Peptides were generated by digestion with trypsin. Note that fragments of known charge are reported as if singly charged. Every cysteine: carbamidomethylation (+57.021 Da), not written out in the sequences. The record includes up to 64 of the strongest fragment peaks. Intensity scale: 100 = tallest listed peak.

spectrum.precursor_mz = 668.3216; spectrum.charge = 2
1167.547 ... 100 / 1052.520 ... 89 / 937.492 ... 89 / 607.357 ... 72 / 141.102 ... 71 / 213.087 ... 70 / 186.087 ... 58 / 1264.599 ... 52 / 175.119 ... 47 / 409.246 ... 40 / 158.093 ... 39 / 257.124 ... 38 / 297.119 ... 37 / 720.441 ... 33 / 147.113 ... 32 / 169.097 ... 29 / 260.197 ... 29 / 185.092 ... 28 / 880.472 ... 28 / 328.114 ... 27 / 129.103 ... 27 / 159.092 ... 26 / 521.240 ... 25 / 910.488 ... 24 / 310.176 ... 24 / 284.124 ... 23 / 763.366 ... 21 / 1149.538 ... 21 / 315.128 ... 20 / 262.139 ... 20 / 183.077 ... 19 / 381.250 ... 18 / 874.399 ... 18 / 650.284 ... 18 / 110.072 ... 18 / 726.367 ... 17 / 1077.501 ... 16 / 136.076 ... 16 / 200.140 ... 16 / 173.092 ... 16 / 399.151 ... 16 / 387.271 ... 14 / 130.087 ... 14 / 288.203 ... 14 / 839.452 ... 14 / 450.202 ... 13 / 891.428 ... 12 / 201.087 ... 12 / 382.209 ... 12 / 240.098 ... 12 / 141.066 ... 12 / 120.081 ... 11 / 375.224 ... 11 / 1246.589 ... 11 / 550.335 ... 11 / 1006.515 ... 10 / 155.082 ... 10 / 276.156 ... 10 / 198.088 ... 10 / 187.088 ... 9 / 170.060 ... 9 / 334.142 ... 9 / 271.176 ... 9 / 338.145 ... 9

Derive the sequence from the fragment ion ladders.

Precursor m/z = 668.3216, charge = 2+, neutral mass = 1334.629 Da.

The y-ion series, read from the C-terminus, with a start of 19.018 (water plus a proton):
y1 175.119: +156.101 = R
y2 288.203: +113.084 = L/I
y3 387.271: +99.068 = V
y4 550.335: +163.064 = Y
y5 607.357: +57.022 = G
y6 720.441: +113.084 = L/I
y7 880.472: +160.031 = C(+57.02)
y8 937.492: +57.020 = G
y9 1052.520: +115.028 = a gap consistent with D
y10 1167.547: +115.027 = D
y11 1264.599: +97.052 = P
From the last y ion to the intact peptide (MH+): 71.04 = A

b ladder from the N-terminus, baseline proton = 1.007:
b2 169.097: +168.090 = maybe A + P; order not shown
b3 284.124: +115.027 = D
b4 399.151: +115.027 = a gap consistent with D

From these steps alone: APD<115.027>GCLGYVLR. Any L could be I.

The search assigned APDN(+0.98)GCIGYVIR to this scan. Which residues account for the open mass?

N(+0.98) weighs 115.027, for the gap of 115.027.
Whole peptide: calculated 1334.629 Da, measured 1334.629.

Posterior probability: 99%
Annotation: Imm-Y (136.076), a2 (141.102), y1-NH3 (158.093), b2 (169.097), y1 (175.119), internal PD-CO (185.092), internal PD (213.087), y2-NH3 (271.176), b3 (284.124), y2 (288.203), internal PDN(+0.98) (328.114), y3 (387.271), b4 (399.151), y4 (550.335), y5 (607.357), y6 (720.441), y7 (880.472), y8 (937.492), y9 (1052.520), y10-H2O (1149.538), y10 (1167.547), y11-H2O (1246.589), y11 (1264.599)